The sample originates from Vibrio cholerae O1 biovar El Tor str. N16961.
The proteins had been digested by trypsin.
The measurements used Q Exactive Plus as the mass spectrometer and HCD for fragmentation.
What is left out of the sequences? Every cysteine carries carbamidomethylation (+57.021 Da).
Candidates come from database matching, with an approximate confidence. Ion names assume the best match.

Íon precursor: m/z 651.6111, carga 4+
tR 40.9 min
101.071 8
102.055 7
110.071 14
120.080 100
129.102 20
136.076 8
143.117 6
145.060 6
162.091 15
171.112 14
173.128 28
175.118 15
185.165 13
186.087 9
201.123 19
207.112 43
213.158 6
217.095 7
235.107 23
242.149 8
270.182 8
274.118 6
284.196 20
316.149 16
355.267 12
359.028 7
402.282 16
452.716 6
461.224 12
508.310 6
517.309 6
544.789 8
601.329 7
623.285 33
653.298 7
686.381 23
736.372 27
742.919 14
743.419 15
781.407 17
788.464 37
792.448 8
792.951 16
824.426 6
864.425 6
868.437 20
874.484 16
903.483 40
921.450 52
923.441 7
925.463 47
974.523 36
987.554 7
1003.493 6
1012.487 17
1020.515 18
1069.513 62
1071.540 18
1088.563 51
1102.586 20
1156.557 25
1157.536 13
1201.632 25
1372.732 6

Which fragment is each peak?
ion	m/z
imm(Q)	101.071
imm(H)	110.071
LG-28 internal	143.117
LG internal	171.112
y1	175.118
VL-28 internal	185.165
AN internal	186.087
VL internal	213.158
LQ internal	242.149
VLG internal	270.182
LGL internal	284.196
y3	402.282
b9-17(2+)	452.716
b9(2+)	461.224
y4	517.309
y10(2+)	544.789
y11(2+)	601.329
b6	623.285
y13(2+)	686.381
b7	736.372
y14(2+)	742.919
y14(2+) 13C	743.419
y7	788.464
y15(2+)	792.448
b8	864.425
y8	903.483
b9	921.450
y9	974.523
b10-17	1003.493
b10	1020.515
y10-17	1071.540
y10	1088.563
y11	1201.632

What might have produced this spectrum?
1) TAHQANLQGVVLGLLNADGTIDVKR (0.99)

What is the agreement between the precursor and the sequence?
The computed m/z is 651.6121; the error is therefore -1.5 ppm.

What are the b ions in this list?
b6, b7, b8, b9 and b10.

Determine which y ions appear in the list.
y1, y3, y4, y7, y8, y9, y10, y11, y13, y14 and y15.

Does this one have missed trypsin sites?
1 altogether: after K24.